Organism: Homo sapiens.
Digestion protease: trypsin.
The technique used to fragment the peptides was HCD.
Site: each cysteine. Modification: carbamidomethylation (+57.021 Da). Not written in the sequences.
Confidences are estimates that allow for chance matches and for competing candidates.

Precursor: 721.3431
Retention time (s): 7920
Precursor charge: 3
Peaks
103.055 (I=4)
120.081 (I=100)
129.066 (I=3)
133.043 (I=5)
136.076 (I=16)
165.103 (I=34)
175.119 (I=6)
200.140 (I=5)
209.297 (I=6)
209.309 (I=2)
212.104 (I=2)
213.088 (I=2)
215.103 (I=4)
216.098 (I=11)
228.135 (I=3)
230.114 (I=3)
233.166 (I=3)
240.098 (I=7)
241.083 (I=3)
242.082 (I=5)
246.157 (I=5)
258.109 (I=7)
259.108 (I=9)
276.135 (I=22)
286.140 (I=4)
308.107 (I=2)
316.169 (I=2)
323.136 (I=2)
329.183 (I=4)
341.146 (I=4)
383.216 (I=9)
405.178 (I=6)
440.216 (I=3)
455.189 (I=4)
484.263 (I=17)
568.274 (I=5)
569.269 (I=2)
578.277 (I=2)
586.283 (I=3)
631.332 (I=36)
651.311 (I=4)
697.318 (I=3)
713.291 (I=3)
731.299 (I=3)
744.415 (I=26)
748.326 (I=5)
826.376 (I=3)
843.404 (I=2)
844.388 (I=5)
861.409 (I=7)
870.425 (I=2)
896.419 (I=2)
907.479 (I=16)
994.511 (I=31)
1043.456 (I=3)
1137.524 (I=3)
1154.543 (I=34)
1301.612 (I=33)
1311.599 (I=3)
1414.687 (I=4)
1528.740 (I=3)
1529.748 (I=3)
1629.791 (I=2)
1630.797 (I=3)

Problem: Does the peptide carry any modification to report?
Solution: No, there is none to report.

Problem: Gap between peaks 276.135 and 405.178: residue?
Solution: The residue mass of glutamate (E) is 129.043, which matches the gap of 129.043.

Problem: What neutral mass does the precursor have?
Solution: 2161.007 Da [(m/z − 1.00728) × 3].

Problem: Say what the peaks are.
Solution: y1+ +R at 175.12, y2+ +A at 246.16, y3+ +H at 383.22, y4+ +T at 484.26, y5+ +F at 631.33, y5++ at 316.17, y6+ +I at 744.42, y7+ +Y at 907.48, y8+ +S at 994.51, y9+ +C at 1154.54, y10+ +F at 1301.61, y10++ at 651.31, y11+ +I at 1414.69, y12+ +N at 1528.74, y13+ +T at 1629.79, b2+ +FQ at 276.14, b3+ +E at 405.18, b6+ +QTN at 748.33, b7+ +I at 861.41, y9-NH3+ at 1137.52, y14-H2O++ at 870.43, b2-NH3+ at 259.11, b6-NH3+ at 731.30, b7-H2O+ at 843.40, b7-NH3+ at 844.39, int NI-CO at 200.14, int QT-H2O at 212.10, int TN at 216.10, int NI at 228.14, int QT at 230.11, int QE-H2O at 240.10, int QE at 258.11, int FC at 308.11, int TNI at 329.18, imm F at 120.08, imm C(cam) at 133.04, imm Y at 136.08, y12+ 13C at 1529.75, y13+ 13C at 1630.80

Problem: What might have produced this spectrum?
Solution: FQEQTNIFCSYIFTHAR (99%)